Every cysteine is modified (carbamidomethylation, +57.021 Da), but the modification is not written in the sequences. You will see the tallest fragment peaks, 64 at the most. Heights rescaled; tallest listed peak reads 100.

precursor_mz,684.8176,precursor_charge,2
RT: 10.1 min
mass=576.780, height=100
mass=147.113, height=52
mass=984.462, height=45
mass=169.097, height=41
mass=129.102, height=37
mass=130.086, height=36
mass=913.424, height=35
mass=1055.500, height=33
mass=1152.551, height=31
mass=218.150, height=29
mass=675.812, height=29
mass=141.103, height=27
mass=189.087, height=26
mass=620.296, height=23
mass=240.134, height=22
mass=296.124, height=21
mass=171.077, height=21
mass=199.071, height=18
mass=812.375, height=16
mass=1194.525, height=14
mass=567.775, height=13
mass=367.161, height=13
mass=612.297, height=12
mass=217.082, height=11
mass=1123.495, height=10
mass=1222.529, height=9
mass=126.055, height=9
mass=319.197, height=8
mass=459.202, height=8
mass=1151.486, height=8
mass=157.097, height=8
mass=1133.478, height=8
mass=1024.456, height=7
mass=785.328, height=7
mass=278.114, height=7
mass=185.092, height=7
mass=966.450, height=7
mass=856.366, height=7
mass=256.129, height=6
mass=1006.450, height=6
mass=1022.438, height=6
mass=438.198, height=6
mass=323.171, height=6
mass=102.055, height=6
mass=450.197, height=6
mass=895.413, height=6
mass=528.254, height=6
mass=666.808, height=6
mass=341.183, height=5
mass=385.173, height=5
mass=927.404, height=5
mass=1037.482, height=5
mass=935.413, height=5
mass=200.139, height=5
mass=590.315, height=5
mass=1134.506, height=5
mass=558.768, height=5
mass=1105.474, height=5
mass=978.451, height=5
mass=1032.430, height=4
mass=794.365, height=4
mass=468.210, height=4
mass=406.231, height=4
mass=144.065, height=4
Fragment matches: 147.11 -> y1, 218.15 -> y2, 319.20 -> y3, 406.23 -> y4, 590.32 -> y6, 812.38 -> y8, 913.42 -> y9, 984.46 -> y10, 1055.50 -> y11, 528.25 -> y11++, 1152.55 -> y12, 576.78 -> y12++, 620.30 -> y13++, 217.08 -> b2, 385.17 -> b4, 1151.49 -> b12, 1222.53 -> b13, 129.10 -> y1-H2O, 130.09 -> y1-NH3, 200.14 -> y2-H2O, 794.37 -> y8-H2O, 895.41 -> y9-H2O, 966.45 -> y10-H2O, 1037.48 -> y11-H2O, 567.78 -> y12-H2O++, 199.07 -> b2-H2O, 296.12 -> b3-H2O, 367.16 -> b4-H2O, 438.20 -> b5-H2O, 1032.43 -> b11-H2O, 1133.48 -> b12-H2O, 102.06 -> a1, 189.09 -> a2, 1123.50 -> a12, 1194.53 -> a13, 675.81 -> p-H2O++, 141.10 -> int. PA-CO, 157.10 -> int. SP-CO, 169.10 -> int. PA, 185.09 -> int. SP, 240.13 -> int. PAA, 256.13 -> int. SPA, 341.18 -> int. PAAT
Candidates, best first:
1. ESPAATEAPSSTAK and a sodium ion in place of a proton (+21.982 Da), position not fixed by the fragments, probability 90%
Taxon: Felis catus; Precursor neutral mass: 1367.621 Da

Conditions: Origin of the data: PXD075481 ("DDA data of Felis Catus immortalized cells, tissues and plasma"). The sample was obtained from Felis catus. Tissue homogenized in 8 M urea, reduced (TCEP), alkylated (iodoacetamide), trypsin digested, C18 cleaned; nanoLC DDA on Q Exactive HF, mostly 4 h gradients, three replicate runs per tissue. Sample details: material: brain tissue; health: healthy. The proteins underwent trypsin digestion. The instrument was Q Exactive HF, and the fragmentation method was HCD.